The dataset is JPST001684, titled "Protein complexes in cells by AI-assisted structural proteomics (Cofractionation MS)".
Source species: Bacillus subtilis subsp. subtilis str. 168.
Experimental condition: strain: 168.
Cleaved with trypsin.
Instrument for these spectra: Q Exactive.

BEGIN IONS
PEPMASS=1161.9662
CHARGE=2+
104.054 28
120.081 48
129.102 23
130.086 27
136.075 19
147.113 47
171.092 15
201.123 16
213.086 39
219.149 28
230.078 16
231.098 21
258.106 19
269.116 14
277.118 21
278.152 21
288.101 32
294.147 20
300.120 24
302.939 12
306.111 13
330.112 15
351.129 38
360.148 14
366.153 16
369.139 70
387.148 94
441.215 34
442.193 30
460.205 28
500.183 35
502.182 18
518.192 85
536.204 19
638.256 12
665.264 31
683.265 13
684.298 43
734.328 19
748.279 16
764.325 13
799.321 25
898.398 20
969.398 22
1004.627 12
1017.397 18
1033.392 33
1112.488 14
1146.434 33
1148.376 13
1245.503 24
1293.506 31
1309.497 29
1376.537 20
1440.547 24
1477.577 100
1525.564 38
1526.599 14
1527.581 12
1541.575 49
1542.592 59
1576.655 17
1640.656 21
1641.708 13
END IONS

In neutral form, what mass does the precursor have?
M = (m/z − 1.00728) × 2 = 2321.918 Da.

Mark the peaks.
147.113 y1, 278.152 y2, 441.215 y3, 684.298 y5, 799.321 y6, 1017.397 y8, 1146.434 y9, 1293.506 y10, 1440.547 y11, 1541.575 y12, 1640.656 y13, 231.098 b2, 536.204 b5, 683.265 b6, 129.102 y1-H2O, 130.086 y1-NH3, 638.256 y10-H2O^2, 1376.537 y11-CH4SO, 1576.655 y13-CH4SO, 213.086 b2-H2O, 300.120 b3-H2O, 387.148 b4-H2O, 518.192 b5-H2O, 665.264 b6-H2O, 764.325 b7-H2O, 201.123 internal VT, 230.078 internal DN, 277.118 internal FE, 288.101 internal SSM-H2O, 306.111 internal SSM, 104.054 imm. M, 120.081 imm. F, 136.075 imm. Y

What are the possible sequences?
ETSSMFVTM(ox)FESMDNEYMK [confident]

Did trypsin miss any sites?
It has none.

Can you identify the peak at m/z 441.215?
That peak, m/z 441.215, is y3: the last 3 residues (YMK), charge 1+.

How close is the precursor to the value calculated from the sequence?
From the calculated m/z, 1161.9673, an error of -0.9 ppm follows.